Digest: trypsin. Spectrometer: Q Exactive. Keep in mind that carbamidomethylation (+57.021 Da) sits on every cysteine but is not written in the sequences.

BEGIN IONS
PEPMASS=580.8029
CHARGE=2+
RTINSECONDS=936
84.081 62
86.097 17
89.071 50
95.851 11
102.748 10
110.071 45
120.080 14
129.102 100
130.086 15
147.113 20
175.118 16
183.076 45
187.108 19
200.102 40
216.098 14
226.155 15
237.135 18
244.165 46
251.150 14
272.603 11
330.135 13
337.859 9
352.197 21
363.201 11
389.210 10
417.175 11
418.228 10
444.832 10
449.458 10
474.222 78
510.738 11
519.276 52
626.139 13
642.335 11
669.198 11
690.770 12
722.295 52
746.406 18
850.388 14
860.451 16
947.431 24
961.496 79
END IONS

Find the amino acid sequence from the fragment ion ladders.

With m/z 580.8029 and charge 2+, the precursor has a neutral mass of 1159.591 Da.

y series, read from the C-terminus, starting from water plus a proton (19.018):
y1 147.113: +128.095 = K
y2 244.165: +97.052 = P
y4 418.228: +174.063 = a mass that would fit S + S
y5 519.276: +101.048 = T
y7 746.406: +227.130 = a gap that may be A + R, or L/I + N, or Q + V (this step gives no order)
y8 860.451: +114.045 = N
y9 961.496: +101.045 = T
Subtract the last y ion from the whole peptide (MH+): 199.10 = a gap that may be A + Q (this step gives no order)

These singly charged ions give only part of the sequence: <gap 199.10>TN<gap 227.130>T<gap 174.063>PK.

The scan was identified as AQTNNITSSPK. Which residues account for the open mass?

199.10 Da is AQ, whose residues add up to 199.096.
227.130 Da is NI, whose residues add up to 227.127.
174.063 Da is SS, whose residues add up to 174.064.
Total: 1159.583 Da calculated, 1159.591 Da from the precursor.

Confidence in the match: 0.90
Peak assignments: 84.08 = immonium K-NH3, 86.10 = immonium L/I, 129.10 = y1-H2O, 130.09 = y1-NH3, 147.11 = y1, 183.08 = b2-NH3, 200.10 = b2, 226.16 = y2-H2O, 244.17 = y2, 418.23 = y4, 519.28 = y5, 746.41 = y7, 860.45 = y8, 961.50 = y9